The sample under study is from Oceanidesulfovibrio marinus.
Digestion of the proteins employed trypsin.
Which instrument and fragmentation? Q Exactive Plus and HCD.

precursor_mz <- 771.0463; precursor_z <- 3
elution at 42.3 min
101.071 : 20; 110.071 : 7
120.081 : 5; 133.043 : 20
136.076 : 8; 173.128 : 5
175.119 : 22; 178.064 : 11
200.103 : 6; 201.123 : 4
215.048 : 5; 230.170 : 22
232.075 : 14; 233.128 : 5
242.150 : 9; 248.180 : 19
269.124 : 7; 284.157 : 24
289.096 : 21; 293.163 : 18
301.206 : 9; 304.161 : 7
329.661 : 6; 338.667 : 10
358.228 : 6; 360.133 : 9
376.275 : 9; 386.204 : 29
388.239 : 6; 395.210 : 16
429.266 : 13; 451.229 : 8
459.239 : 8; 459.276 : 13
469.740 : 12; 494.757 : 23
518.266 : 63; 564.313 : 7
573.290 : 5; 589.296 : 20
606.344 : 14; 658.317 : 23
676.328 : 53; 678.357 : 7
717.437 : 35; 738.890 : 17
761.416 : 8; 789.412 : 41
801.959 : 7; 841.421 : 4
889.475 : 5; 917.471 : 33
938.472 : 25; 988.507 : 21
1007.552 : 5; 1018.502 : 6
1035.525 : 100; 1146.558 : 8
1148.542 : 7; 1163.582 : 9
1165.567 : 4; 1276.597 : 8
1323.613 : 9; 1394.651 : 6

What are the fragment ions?
y1 +R at 175.119, y2 +E at 304.161, y3 +F at 451.229, y4 +L at 564.313, y5 +N at 678.357, y6 +Y at 841.421, y7 +P at 938.472, y7^2+ at 469.740, y8 +P at 1035.525, y8^2+ at 518.266, y9 +Q at 1163.582, y10 +C[Carbamidomethyl] at 1323.613, y11 +A at 1394.651, b2 +[TMT6plex]-GA at 358.228, b3 +A at 429.266, b4 +C[Carbamidomethyl] at 589.296, b5 +S at 676.328, b6 +L at 789.412, b7 +Q at 917.471, b8 +A at 988.507, b9 +C[Carbamidomethyl] at 1148.542, b10 +Q at 1276.597, y8-NH3 at 1018.502, y9-NH3 at 1146.558, y9-H2O^2+ at 573.290, b5-H2O at 658.317, a6 at 761.416, a7 at 889.475, int. SL-CO at 173.128, int. QA at 200.103, int. SL at 201.123, int. AC[Carbamidomethyl] at 232.075, int. LQ at 242.150, int. C[Carbamidomethyl]Q at 289.096, int. QAC[Carbamidomethyl] at 360.133, immonium Q at 101.071, immonium F at 120.081, immonium C(cam) at 133.043, immonium Y at 136.076, cleaved tag at 230.170

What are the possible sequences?
1. [TMT6plex]-GAAC[Carbamidomethyl]SLQAC[Carbamidomethyl]QPPYNLFER (99%)

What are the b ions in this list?
b2, b3, b4, b5, b6, b7, b8, b9 and b10.